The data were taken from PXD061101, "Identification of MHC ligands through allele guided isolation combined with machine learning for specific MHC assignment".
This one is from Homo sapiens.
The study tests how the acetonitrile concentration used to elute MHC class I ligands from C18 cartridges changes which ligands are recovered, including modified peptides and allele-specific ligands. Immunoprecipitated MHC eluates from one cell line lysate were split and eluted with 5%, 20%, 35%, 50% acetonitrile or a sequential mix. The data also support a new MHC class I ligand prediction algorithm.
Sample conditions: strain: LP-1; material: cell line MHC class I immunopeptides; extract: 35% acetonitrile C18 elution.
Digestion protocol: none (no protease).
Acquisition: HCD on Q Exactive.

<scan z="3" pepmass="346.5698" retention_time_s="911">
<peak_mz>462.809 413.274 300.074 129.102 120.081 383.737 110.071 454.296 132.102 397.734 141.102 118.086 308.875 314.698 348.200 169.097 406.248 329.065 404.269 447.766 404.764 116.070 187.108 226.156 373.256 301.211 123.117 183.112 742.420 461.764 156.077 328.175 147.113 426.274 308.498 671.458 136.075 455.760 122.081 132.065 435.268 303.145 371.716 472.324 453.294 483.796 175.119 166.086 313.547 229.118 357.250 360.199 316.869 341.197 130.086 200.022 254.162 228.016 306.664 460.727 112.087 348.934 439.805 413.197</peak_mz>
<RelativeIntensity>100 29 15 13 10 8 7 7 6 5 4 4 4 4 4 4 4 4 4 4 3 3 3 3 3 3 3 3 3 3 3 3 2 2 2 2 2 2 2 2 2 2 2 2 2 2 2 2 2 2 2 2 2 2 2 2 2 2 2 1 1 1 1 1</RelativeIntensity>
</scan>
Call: IPRAKVVRV
Match probability: 0.99
Next best: -
Modifications: none
Theoretical neutral mass: 1036.6869 Da
Explained intensity: 38%
Bond coverage: 5 of 8
Protein match: DEP domain-containing protein 7 (DEPDC7, Q96QD5)
Position in protein: 90-98
Residues whose order the peaks leave open: P2-R3, A4-K5, V7-R8
Marked peaks:
ion	m/z
R-NH3 immonium	112.09
y1	118.09
b3-H2O++	175.12
y8+++	308.88
y3	373.26
internal PRAK	453.29
y8-NH3++	454.30
y8++	462.81
y4	472.32
y6	671.46